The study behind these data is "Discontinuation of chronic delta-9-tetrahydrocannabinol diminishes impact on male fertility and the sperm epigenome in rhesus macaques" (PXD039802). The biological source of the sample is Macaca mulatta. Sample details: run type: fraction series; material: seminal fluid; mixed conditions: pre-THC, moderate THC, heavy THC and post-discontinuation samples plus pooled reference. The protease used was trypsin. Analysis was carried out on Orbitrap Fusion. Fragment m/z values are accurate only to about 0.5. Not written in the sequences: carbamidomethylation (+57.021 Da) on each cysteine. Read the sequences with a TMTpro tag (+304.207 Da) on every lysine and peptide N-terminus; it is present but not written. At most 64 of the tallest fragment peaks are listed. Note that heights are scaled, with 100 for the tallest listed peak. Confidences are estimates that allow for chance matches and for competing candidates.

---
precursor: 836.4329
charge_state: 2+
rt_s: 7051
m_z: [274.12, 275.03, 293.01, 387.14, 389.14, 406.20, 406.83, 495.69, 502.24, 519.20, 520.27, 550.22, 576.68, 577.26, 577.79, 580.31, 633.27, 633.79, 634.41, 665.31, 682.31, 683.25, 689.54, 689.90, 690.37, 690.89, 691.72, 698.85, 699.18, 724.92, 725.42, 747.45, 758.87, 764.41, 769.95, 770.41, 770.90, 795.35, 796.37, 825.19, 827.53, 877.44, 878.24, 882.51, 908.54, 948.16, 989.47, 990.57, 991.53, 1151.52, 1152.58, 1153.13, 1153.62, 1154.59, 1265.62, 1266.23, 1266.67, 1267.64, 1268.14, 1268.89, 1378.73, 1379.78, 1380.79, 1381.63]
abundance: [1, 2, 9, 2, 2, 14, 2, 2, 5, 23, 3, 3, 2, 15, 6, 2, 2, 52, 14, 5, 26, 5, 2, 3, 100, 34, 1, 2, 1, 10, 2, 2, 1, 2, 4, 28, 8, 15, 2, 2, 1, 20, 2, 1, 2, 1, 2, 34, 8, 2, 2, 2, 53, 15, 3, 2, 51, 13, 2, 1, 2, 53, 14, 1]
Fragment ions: 293.01 y2; 406.20 y3; 519.20 y4; 682.31 y5; 795.35 y6; 764.41 b4; 877.44 b5; 990.57 b6; 1153.62 b7; 1266.67 b8; 1379.78 b9; 275.03 y2-H2O; 389.14 y3-NH3; 502.24 y4-NH3; 665.31 y5-NH3; 633.27 b3-NH3; 520.27 y4 M+1; 683.25 y5 M+1; 796.37 y6 M+1; 991.53 b6 M+1; 1154.59 b7 M+1; 1267.64 b8 M+1; 1380.79 b9 M+1
Peptide candidates:
1. SEENILYLLCN	confident
Modified residues: only the fixed ones; Calculated mass: 1670.8510 Da; Error: +0.1 ppm; Protein match: Protein-glutamine gamma-glutamyltransferase 4 (TGM4, A0A5F8AHV0); Location: 129-139; Taxon: Macaca mulatta; Termini: one end was not made by the enzyme